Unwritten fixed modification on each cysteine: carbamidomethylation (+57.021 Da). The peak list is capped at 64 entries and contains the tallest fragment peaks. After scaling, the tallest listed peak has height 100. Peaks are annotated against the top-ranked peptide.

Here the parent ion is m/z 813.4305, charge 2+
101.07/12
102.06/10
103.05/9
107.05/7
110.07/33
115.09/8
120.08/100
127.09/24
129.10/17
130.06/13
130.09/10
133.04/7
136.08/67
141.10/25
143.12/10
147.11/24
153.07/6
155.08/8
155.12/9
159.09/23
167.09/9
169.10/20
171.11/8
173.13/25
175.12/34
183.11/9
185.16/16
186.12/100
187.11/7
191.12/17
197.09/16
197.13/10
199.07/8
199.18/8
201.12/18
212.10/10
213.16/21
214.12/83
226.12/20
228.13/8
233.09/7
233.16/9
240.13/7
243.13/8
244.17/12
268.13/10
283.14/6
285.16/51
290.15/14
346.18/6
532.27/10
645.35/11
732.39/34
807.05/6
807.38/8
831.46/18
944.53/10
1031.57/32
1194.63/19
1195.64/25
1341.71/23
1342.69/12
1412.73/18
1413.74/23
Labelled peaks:
y1 +R 175.12
y2 +D 290.15
y4 +LE 532.27
y5 +L 645.35
y6 +S 732.39
y7 +V 831.46
y9 +SL 1031.57
y10 +Y 1194.63
y11 +F 1341.71
y12 +A 1412.73
b2 +NV 214.12
b3 +A 285.16
b2-NH3 197.09
b3-NH3 268.13
a2 186.12
int. VA-CO 143.12
int. VS-H2O 169.10
int. VA 171.11
int. SL-CO 173.13
int. SL-H2O 183.11
int. LV-CO 185.16
int. VS 187.11
int. SL 201.12
int. LV 213.16
int. LE 243.13
imm E 102.06
imm F 120.08
imm Y 136.08
y10 13C 1195.64
y12 13C 1413.74
Suggested sequence: NVAFYSLVSLLEDR [99%]
Modified residues: none; Theoretical neutral mass: 1624.8461 Da; Error: +0.2 ppm; Cleavages seen: 10 of 13; From protein: Api5-prov protein, putative (Bm10134, A0A0H5S7N7); Location: 61-74; Observed mass: 1624.846 Da

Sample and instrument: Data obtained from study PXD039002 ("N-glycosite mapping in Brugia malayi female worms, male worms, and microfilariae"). The specimen is from Brugia malayi. The study maps N-linked glycosylation sites across the proteome of the filarial parasite Brugia malayi at three host stages: adult female worms, adult male worms and microfilariae. Tryptic peptides were deglycosylated with PNGase F in 18O water, either without enrichment (total) or after Fbs1-GYR enrichment of N-glycopeptides. Each stage sample was a pooled lysate analysed in technical triplicate. The sample: material: microfilariae; time: microfilariae; treatment: PNGase F deglycosylation in 18O water; extract: total tryptic peptides (no enrichment). Cleavage enzyme: trypsin. Recorded with HCD fragmentation (instrument: Q Exactive).